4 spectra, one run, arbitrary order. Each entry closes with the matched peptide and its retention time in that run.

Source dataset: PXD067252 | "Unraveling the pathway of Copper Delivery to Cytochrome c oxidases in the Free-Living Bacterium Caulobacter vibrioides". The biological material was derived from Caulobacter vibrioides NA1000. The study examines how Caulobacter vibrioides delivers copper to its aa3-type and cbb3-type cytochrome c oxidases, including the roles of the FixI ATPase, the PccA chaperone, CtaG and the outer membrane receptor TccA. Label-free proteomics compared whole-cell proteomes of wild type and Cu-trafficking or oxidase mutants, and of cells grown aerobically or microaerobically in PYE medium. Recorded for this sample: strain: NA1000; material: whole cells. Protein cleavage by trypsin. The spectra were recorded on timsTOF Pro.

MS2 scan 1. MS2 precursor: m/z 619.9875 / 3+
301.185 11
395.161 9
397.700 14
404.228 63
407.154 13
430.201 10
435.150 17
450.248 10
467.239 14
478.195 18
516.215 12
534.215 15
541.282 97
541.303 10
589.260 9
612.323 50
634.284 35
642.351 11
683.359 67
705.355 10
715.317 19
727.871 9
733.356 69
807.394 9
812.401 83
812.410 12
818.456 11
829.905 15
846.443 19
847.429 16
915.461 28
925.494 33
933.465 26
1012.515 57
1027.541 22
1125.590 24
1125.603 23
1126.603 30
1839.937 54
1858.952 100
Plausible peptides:
- KADDGFVLSLEAAHSAAR (secure)
Ions assigned:
397.70	y8-18^2
404.23	y4
430.20	b4
435.15	internal DDGF
467.24	b9^2
541.28	y5
612.32	y6
634.28	b6
683.36	y7
705.36	a7
727.87	b14^2
733.36	b7
812.40	y8
829.91	y16^2
846.44	b8
915.46	b9-18
925.49	y9
933.47	b9
1012.52	y10
1125.60	y11
1126.60	y11 iso1
Retention time: 34.4 min

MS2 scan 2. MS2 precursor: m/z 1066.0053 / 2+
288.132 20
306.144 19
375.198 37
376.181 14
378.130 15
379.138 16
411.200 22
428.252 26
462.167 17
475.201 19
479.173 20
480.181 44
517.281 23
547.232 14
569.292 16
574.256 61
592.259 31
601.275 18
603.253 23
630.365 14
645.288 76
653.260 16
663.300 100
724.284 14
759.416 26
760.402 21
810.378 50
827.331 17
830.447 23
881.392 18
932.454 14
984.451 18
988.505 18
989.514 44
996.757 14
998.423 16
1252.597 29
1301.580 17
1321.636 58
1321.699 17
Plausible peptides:
- DFDTLAFADFSAAEIAAAER (secure)
Ions assigned:
288.13	internal FSA-18
306.14	internal FSA
375.20	y3
378.13	b3
479.17	b4
517.28	y5
574.26	b5-18
592.26	b5
630.37	y6
645.29	b6-18
663.30	b6
810.38	b7
830.45	y8
881.39	b8
988.51	y10
1301.58	b12
1321.64	y13
Retention time: 45.8 min

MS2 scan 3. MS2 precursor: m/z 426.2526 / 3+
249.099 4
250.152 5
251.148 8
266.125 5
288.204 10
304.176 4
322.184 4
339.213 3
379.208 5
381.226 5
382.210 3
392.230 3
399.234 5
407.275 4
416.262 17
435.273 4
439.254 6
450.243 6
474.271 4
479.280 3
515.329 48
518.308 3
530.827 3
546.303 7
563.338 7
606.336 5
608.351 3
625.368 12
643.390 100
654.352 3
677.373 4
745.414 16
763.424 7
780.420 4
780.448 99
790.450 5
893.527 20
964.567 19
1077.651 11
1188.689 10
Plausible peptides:
- AQLALHQVQLR (secure)
Ions assigned:
251.15	internal LH
266.13	internal HQ
288.20	y2
322.18	internal ALH
379.21	internal LHQ
382.21	y6-17^2
399.23	y3-17
416.26	y3
435.27	internal LALH
450.24	internal ALHQ
474.27	y8-17^2
515.33	y4
643.39	y5
763.42	y6-17
780.45	y6
893.53	y7
964.57	y8
1077.65	y9
1188.69	y10-17
Retention time: 29.2 min

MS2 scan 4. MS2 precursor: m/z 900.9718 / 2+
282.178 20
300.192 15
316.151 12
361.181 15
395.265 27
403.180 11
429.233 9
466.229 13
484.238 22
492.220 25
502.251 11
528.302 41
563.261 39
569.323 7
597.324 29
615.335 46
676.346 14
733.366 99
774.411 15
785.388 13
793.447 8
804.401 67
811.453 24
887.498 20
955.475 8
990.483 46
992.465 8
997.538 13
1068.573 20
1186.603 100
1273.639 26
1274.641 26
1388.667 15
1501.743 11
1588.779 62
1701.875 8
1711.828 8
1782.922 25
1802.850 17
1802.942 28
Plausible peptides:
- VISLDSPVWAGLAMEGR (secure)
Ions assigned:
282.18	b3-18
300.19	b3
316.15	internal SLD
361.18	y3
395.27	b4-18
403.18	internal SLDS
429.23	internal ISLD
492.22	y4
528.30	b5
563.26	y5
597.32	b6-18
615.34	b6
676.35	y6
733.37	y7
793.45	b8-18
804.40	y8
811.45	b8
990.48	y9
997.54	b9
1068.57	b10
1186.60	y11
1273.64	y12
1274.64	y12 iso1
1388.67	y13
1501.74	y14
1588.78	y15
1701.88	y16
Retention time: 45.6 min